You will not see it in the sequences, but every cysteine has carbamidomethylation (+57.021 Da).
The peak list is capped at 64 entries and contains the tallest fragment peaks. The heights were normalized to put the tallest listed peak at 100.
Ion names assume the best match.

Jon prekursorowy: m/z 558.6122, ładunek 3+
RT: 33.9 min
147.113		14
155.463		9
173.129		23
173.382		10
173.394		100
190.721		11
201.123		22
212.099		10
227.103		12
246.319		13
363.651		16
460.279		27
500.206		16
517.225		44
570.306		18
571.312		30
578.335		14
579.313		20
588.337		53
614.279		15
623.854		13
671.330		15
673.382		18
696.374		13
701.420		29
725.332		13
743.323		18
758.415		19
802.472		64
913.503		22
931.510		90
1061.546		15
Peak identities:
147.113	y1
460.279	y4
588.337	y5
701.420	y6
802.472	y7
931.510	y8
579.313	y10²⁺
201.123	b2
517.225	b5
614.279	b6
743.323	b7
571.312	y5-NH3
913.503	y8-H2O
570.306	y10-H2O²⁺
500.206	b5-NH3
173.129	a2
227.103	internal PE
Candidate peptides:
1. VTSDNPEETLQALEK, 0.99
Mods: none | Share of listed intensity explained: 64% | Protein: Chaperone protein ClpB (clpB, A0A0D8FVV8) | Protein positions: 137-151 | Organism: Ferrimicrobium acidiphilum | Observed mass: 1672.815 Da

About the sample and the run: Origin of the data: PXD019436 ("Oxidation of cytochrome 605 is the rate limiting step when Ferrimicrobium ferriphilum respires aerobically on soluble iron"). The biological source of the sample is Ferrimicrobium acidiphilum DSM 19497. Sample details: run type: fraction series; strain: DSM 19497; material: cells; fraction: basic reverse phase fraction 04. Enzyme: trypsin. The fragmentation method was HCD, and the measurements were made on Orbitrap Fusion.